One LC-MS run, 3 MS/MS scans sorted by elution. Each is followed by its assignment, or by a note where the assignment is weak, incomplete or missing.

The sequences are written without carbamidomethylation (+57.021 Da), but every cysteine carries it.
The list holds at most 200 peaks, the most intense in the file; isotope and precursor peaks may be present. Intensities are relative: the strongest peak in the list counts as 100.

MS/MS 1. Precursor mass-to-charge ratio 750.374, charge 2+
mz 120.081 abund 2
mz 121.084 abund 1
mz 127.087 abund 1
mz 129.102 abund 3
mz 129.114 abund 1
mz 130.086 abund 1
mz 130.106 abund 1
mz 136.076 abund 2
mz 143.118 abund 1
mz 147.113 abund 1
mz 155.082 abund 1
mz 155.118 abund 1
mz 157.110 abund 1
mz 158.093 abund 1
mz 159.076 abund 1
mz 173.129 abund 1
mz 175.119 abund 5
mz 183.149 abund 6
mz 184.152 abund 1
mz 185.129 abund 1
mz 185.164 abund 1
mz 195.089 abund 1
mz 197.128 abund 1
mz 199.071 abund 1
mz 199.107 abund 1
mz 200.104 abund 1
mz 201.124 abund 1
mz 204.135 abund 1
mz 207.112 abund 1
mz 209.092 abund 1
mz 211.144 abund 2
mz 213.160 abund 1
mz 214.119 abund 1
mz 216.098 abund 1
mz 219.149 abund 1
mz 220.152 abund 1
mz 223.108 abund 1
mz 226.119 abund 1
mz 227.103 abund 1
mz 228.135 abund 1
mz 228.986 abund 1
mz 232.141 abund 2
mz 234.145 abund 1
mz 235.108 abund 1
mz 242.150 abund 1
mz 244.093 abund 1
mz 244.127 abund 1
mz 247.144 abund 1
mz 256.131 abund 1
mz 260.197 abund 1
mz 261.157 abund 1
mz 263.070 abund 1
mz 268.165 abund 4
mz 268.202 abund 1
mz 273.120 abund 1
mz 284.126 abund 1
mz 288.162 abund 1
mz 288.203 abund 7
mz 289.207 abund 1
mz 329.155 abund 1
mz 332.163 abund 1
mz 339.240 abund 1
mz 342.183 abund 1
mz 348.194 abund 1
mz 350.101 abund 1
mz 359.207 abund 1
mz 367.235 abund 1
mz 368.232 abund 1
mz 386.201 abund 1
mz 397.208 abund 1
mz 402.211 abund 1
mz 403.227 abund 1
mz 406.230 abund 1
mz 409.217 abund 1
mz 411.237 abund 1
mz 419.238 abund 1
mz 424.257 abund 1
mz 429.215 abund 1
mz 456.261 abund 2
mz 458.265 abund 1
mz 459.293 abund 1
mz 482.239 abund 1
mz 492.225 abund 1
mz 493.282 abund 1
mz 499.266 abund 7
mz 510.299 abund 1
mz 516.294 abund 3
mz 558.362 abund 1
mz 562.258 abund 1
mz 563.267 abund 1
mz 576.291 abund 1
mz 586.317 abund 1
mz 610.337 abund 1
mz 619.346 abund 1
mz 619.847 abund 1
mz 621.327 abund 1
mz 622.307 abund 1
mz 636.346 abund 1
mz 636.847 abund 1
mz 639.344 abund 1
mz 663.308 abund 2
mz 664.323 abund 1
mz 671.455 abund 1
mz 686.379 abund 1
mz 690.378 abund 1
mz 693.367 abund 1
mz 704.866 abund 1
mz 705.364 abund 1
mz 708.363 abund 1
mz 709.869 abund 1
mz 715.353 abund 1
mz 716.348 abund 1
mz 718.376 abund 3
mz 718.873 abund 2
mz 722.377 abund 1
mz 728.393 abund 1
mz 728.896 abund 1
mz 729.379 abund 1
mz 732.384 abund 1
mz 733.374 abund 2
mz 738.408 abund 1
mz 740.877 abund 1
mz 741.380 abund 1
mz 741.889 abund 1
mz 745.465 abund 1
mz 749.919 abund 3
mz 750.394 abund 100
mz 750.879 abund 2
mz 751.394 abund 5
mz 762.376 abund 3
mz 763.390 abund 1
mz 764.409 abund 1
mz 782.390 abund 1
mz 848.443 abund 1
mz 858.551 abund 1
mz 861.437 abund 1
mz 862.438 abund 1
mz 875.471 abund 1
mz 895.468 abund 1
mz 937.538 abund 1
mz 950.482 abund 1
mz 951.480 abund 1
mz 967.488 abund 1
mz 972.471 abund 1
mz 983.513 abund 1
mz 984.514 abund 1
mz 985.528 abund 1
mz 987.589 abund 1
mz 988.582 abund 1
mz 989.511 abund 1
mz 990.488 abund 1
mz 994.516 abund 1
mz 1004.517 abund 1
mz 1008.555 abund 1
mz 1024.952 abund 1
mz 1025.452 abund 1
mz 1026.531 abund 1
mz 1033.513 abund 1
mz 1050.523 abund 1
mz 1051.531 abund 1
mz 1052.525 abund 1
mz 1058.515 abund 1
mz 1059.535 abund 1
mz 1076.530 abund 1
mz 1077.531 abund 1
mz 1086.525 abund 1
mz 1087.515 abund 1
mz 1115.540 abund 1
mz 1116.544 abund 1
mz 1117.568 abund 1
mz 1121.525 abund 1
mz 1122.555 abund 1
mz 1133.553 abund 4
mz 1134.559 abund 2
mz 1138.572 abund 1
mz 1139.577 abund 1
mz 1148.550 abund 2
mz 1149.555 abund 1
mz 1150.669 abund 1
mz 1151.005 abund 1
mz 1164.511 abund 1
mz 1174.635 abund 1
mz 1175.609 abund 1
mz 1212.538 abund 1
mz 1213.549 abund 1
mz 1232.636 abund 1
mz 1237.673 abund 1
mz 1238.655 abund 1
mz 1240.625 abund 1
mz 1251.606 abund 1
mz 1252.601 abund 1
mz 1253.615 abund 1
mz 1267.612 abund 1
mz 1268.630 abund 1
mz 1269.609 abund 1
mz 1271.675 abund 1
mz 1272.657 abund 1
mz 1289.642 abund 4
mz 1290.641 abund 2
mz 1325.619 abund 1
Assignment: M[Oxidation]DSYELSK[Methyl]LDIR
Confidence: low, 55%
Alternatives: M[Oxidation]DSYELSKLD[Methyl]IR, very low, 35%
The doubt is over which residue is modified.
What each peak is for the first candidate: 129.114 Imm-R, 136.076 Imm-Y, 157.110 y1-H2O, 158.093 y1-NH3, 175.119 y1, 199.071 b2-CH4SO, 263.070 b2, 288.203 y2, 289.207 y2 13C, 350.101 b3, 386.201 y3-NH3, 403.227 y3, 458.265 int. SK[Methyl]LD, 610.337 y10-H2O^2+, 619.346 y10^2+, 619.847 y10^2+ 13C, 663.308 b11^2+, 718.376 precursor-CH4SO^2+, 718.873 precursor-CH4SO^2+ 13C, 741.380 precursor-H2O^2+, 745.465 y6, 858.551 y7, 987.589 y8, 1148.550 b10-CH4SO, 1149.555 b10-CH4SO 13C, 1150.669 y9, 1212.538 b10, 1213.549 b10 13C, 1237.673 y10, 1325.619 b11

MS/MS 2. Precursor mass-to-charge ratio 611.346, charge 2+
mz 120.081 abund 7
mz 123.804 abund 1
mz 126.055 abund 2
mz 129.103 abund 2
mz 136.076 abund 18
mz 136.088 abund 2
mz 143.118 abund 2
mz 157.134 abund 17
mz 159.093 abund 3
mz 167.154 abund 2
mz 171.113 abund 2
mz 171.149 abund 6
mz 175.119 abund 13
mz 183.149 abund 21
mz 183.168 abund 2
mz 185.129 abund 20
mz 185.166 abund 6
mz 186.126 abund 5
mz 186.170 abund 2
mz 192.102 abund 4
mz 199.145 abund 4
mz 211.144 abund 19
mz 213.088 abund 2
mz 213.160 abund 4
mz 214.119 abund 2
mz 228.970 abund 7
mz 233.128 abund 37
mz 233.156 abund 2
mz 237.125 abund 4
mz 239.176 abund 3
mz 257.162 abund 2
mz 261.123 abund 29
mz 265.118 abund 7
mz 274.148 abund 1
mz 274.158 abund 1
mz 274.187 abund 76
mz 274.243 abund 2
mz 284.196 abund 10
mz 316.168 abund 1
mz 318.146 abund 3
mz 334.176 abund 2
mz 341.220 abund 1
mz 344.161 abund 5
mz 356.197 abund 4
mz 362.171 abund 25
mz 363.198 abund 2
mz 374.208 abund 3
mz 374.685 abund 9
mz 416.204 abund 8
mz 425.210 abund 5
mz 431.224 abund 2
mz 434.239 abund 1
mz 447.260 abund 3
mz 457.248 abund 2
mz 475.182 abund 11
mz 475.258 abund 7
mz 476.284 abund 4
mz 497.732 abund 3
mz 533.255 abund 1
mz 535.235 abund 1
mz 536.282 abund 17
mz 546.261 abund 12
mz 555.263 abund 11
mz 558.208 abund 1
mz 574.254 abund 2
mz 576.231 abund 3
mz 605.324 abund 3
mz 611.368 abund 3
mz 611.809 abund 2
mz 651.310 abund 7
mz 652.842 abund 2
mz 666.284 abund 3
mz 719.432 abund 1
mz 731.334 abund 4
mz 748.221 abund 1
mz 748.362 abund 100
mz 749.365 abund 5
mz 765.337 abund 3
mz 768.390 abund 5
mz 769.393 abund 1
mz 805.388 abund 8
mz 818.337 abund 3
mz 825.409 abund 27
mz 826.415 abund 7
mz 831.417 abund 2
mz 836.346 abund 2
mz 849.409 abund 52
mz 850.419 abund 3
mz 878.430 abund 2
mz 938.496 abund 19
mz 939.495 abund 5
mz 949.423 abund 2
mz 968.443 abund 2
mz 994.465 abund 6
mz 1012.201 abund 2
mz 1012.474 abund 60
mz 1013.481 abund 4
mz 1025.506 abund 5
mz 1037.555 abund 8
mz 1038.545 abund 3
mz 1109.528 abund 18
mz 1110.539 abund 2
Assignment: AIVLGYE[Methyl]VSTR
Confidence: low, 50%
Alternatives: -
What each peak is: 136.076 Imm-Y, 157.134 a2, 175.119 y1, 185.129 b2, 284.196 b3, 363.198 y3, 605.324 y5, 768.390 y6, 769.393 y6 13C, 825.409 y7, 826.415 y7 13C, 938.496 y8, 939.495 y8 13C, 1037.555 y9

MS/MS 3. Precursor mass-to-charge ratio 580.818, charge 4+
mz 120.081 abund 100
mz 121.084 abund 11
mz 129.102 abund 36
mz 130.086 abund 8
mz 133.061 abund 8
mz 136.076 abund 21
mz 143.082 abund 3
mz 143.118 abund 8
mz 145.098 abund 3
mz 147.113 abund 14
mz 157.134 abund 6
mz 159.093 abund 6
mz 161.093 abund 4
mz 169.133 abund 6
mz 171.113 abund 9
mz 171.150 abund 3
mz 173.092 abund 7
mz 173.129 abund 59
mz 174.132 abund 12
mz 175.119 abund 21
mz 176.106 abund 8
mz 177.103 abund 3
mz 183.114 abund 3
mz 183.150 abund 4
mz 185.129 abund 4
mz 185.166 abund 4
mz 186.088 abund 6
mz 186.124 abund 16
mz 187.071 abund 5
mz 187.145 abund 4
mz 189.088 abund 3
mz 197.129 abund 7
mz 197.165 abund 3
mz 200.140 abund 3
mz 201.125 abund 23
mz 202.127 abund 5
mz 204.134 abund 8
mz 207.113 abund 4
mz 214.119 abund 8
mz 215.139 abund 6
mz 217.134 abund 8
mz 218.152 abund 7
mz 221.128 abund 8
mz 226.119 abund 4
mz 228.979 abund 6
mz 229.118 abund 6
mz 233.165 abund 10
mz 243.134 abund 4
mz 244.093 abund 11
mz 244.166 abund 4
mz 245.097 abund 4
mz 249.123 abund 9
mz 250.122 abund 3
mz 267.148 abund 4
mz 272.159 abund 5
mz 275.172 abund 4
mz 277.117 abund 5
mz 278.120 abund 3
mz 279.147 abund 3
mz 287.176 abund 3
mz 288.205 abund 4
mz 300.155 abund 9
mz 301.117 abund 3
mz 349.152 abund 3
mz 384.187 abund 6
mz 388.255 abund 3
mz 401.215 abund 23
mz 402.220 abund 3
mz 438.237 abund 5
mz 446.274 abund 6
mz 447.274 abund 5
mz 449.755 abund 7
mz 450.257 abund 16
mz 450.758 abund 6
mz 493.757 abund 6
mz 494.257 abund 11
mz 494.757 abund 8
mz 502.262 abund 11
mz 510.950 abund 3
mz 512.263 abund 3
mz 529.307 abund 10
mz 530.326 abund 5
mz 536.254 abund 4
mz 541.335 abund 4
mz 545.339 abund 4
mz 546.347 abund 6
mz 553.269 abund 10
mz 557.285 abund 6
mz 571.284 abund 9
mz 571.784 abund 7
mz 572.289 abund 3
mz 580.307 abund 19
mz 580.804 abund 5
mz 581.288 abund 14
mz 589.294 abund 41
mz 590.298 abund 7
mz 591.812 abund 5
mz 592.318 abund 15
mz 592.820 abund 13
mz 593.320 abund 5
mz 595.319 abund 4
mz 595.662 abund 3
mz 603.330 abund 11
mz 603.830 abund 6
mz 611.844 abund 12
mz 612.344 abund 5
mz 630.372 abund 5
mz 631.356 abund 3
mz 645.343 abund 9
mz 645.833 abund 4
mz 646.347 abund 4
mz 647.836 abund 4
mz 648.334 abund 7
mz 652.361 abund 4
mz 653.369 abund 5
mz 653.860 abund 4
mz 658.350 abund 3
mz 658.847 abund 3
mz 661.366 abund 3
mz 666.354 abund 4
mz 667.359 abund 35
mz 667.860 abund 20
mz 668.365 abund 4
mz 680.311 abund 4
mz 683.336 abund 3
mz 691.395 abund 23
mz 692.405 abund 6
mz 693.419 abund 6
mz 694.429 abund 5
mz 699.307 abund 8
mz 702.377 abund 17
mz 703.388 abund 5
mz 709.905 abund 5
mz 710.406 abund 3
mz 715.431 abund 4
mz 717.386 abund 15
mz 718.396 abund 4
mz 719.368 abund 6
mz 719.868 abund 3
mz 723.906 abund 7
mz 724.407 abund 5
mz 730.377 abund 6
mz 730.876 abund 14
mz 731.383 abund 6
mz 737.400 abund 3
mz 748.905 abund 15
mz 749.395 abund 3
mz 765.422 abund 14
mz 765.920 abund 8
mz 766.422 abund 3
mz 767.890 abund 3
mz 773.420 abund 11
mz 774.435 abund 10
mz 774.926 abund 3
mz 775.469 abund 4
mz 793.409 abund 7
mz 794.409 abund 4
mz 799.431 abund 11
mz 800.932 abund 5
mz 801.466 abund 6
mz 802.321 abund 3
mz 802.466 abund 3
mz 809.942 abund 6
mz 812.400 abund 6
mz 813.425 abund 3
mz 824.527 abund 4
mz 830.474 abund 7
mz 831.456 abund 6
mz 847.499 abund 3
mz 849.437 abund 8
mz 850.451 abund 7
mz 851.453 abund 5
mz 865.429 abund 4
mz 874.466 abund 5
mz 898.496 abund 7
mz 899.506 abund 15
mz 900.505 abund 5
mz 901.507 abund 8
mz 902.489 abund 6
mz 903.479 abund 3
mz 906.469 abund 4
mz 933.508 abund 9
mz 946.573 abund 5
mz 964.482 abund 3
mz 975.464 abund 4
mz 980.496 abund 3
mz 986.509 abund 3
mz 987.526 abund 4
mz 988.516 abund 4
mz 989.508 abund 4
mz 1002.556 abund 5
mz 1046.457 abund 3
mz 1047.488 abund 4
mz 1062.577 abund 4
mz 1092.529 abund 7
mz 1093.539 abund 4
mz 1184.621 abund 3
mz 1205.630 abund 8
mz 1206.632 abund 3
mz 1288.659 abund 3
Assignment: KIGEILGLHEDQLTALSTPER
Confidence: very high, 99%
Alternatives: -
What each peak is: 175.119 y1, 272.159 int. ALS, 300.155 int. IGE, 384.187 y3-NH3, 401.215 y3, 402.220 y3 13C, 502.262 y4, 541.335 b5, 571.284 y5-H2O, 572.289 y5-H2O 13C, 589.294 y5, 590.298 y5 13C, 603.330 b11^2+, 603.830 b11^2+ 13C, 658.350 b12-H2O^2+, 658.847 b12-NH3^2+, 667.359 b12^2+, 667.860 b12^2+ 13C, 668.365 b12^2+ 13C2, 693.419 b7-H2O, 694.429 b7-H2O 13C, 702.377 y6, 723.906 b13^2+, 724.407 b13^2+ 13C, 765.422 b14-H2O^2+, 765.920 b14-H2O^2+ 13C, 766.422 b14-H2O^2+ 13C2, 773.420 y7, 774.435 b14^2+, 800.932 b15-H2O^2+, 809.942 b15^2+, 824.527 b8, 874.466 y8

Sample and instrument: Experimental condition: organism: Metallosphaera javensis; material: whole cells; treatment: none (host monoculture). The proteins had been digested by trypsin. Measured on Orbitrap Exploris 480 (HCD).